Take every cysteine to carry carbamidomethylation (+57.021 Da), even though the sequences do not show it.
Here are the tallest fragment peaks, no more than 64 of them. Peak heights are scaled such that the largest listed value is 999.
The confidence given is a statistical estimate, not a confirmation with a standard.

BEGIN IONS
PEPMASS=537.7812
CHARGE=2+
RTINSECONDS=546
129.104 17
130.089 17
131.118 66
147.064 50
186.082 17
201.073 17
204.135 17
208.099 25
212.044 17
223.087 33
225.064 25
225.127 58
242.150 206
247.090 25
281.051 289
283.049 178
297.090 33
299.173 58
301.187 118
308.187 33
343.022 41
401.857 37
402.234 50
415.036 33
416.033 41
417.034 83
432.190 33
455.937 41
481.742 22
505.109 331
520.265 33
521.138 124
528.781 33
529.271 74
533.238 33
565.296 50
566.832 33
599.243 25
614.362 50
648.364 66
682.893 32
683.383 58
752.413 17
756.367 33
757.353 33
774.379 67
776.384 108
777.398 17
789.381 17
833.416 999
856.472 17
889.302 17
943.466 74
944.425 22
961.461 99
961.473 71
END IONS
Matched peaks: {"y2 +GK": 204.14, "y3 +P": 301.19, "y4 +T": 402.23, "y5 +Y": 565.30, "y7 +PN": 776.38, "y8 +G": 833.42, "y9 +Q": 961.47, "b2 +IQ": 242.15, "b3 +G": 299.17, "b7": 774.38, "y1-H2O": 129.10, "y9-H2O": 943.47, "b2-NH3": 225.13, "b7-H2O": 756.37, "b7-NH3": 757.35, "precursor-H2O²⁺": 528.78, "precursor-NH3²⁺": 529.27, "int. GPNY": 432.19}
Best match: IQGPNYTPGK (prob. 99%)
Modifications: none
Precursor mass error: -2.5 ppm
Explained intensity: 50%
Bond coverage: 7 of 9
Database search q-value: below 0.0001
Neutral mass: 1073.548 Da
Order taken from the database: P4-N5, G9-K10

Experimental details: Proteins were subjected to digestion with trypsin. Measured on TripleTOF 6600+.